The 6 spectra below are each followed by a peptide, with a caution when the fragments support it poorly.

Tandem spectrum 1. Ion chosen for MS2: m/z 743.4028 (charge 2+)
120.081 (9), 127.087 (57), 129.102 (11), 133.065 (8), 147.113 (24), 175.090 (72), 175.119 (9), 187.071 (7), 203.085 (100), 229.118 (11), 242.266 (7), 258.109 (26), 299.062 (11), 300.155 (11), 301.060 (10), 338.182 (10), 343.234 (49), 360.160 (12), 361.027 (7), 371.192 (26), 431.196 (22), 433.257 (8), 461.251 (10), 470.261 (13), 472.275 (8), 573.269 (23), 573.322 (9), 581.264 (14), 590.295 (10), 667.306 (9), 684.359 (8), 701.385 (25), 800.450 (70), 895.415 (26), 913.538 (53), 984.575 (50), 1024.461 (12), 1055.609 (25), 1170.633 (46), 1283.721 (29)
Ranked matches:
- AMLDAALVQTEPVK (99%)
PTMs: none | Protein: Pleckstrin homology domain-containing family A member 5 (PLEKHA5, Q9HAU0)
Peak annotations: 129.102 is y1-H2O, 147.113 is y1, 175.090 is a2, 187.071 is internal-DA, 203.085 is b2, 229.118 is internal-LD, 258.109 is internal-DAA, 300.155 is internal-LDA, 343.234 is y3, 360.160 is internal-MLD, 371.192 is internal-LDAA, 431.196 is b4, 472.275 is y4, 573.269 is b6, 573.322 is y5, 684.359 is y6-NH3, 701.385 is y6, 800.450 is y7, 913.538 is y8, 984.575 is y9, 1055.609 is y10, 1170.633 is y11, 1283.721 is y12

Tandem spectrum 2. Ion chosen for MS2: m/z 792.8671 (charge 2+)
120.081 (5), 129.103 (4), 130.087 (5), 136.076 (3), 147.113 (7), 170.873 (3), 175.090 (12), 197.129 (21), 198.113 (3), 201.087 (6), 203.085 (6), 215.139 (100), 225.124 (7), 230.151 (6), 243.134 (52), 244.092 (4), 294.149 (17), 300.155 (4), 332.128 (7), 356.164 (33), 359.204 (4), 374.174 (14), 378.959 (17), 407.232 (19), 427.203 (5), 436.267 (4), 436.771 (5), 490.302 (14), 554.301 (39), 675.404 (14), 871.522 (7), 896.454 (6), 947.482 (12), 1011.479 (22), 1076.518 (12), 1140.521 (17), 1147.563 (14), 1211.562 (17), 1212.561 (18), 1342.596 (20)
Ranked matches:
- EIMAEDDQVFLM(+15.99)K (99%)
PTMs: oxidation on M12 | Protein: Cytoplasmic dynein 1 light intermediate chain 1 (DYNC1LI1, Q9Y6G9)
Peak annotations: 120.081 is Imm-F, 129.103 is y1-H2O, 130.087 is y1-NH3, 147.113 is y1, 175.090 is internal-MA-CO, 201.087 is internal-AE, 203.085 is internal-MA, 215.139 is a2, 225.124 is b2-H2O, 230.151 is y2-CH4SO, 243.134 is b2, 244.092 is internal-DQ, 294.149 is y2, 332.128 is internal-MAE, 356.164 is b3-H2O, 374.174 is b3, 407.232 is y3, 427.203 is b4-H2O, 490.302 is y4-CH4SO, 554.301 is y4, 896.454 is y7, 947.482 is y8-CH4SO, 1011.479 is y8, 1140.521 is y9, 1147.563 is y10-CH4SO, 1211.562 is y10, 1212.561 is y10 iso1, 1342.596 is y11

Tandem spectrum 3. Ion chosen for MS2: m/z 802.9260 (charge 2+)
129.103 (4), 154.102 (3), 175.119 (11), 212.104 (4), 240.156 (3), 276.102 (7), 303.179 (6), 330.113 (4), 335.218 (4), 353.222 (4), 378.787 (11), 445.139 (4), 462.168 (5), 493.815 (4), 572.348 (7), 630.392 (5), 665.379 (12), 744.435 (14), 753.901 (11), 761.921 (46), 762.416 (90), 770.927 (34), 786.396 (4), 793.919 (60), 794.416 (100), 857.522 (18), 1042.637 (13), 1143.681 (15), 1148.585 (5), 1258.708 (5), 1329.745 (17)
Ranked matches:
- QM(+15.99)ADTGKLNTLLQR (99%)
PTMs: oxidation on M2 | Protein: Heterogeneous nuclear ribonucleoprotein U (HNRNPU, Q00839)
Peak annotations: 175.119 is y1, 212.104 is b2-CH4SO, 276.102 is b2, 303.179 is y2, 330.113 is b3-NH3, 445.139 is b4-NH3, 462.168 is b4, 572.348 is y10²⁺, 630.392 is y5, 665.379 is y12²⁺, 744.435 is y6, 770.927 is precursor-CH4SO²⁺, 793.919 is precursor-H2O²⁺, 794.416 is precursor-NH3²⁺, 857.522 is y7, 1042.637 is y9, 1143.681 is y10, 1258.708 is y11, 1329.745 is y12

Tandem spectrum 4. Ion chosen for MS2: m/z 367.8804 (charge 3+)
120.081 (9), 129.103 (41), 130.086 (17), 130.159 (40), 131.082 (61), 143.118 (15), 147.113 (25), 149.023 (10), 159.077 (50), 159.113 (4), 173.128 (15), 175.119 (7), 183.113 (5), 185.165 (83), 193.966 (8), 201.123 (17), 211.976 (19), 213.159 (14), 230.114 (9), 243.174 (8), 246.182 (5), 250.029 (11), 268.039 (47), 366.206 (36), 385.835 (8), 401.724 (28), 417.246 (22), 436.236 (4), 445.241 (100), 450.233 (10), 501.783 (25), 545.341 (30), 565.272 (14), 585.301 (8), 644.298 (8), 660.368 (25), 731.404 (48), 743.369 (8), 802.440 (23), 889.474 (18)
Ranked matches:
- VLSAADKGNVK (99%)
PTMs: none | Protein: Hemoglobin subunit alpha (HBA, P01966)
Peak annotations: 129.103 is y1-H2O, 130.086 is y1-NH3, 131.082 is internal-SA-CO, 147.113 is y1, 159.077 is internal-SA, 173.128 is internal-LS-CO, 183.113 is internal-LS-H2O, 185.165 is a2, 201.123 is internal-LS, 213.159 is b2, 230.114 is internal-SAA, 246.182 is y2, 366.206 is y7²⁺, 401.724 is y8²⁺, 417.246 is y4, 436.236 is y9-H2O²⁺, 445.241 is y9²⁺, 501.783 is y10²⁺, 545.341 is y5, 660.368 is y6, 731.404 is y7, 802.440 is y8, 889.474 is y9

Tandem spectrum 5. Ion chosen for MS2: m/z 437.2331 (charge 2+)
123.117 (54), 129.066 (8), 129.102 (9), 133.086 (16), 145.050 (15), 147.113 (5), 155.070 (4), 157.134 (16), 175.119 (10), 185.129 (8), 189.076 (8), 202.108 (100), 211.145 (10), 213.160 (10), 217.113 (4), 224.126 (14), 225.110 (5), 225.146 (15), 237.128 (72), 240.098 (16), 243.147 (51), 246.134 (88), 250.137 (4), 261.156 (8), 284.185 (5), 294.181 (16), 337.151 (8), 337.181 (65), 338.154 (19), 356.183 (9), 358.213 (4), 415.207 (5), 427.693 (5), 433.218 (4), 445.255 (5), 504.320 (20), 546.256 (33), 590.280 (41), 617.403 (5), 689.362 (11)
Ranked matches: unknown

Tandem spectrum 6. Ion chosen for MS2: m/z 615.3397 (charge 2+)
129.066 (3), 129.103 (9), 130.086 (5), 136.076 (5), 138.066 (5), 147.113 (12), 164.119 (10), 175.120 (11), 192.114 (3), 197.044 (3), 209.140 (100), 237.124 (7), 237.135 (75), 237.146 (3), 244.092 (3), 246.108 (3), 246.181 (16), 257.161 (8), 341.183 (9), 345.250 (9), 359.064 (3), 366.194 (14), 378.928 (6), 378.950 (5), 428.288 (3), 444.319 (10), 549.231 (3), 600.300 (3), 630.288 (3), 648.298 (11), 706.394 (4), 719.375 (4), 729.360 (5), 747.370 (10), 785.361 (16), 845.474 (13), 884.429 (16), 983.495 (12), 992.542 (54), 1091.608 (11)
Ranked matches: unidentified

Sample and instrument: Source organism: Homo sapiens. Immunoprecipitation-mass spectrometry was used to identify proteins that interact with the dynein light intermediate chain LIC1 (DYNC1LI1) in non-small-cell lung cancer cell lines. V5-tagged LIC1 was pulled down from HCC827 and NCI-H1975 cells and compared with IgG control pull-downs. Sample details: strain: HCC827; material: cell lysate immunoprecipitate; extract: anti-V5 immunoprecipitation, in-gel digest. Digestion of the proteins employed trypsin. How were the ions fragmented? By HCD.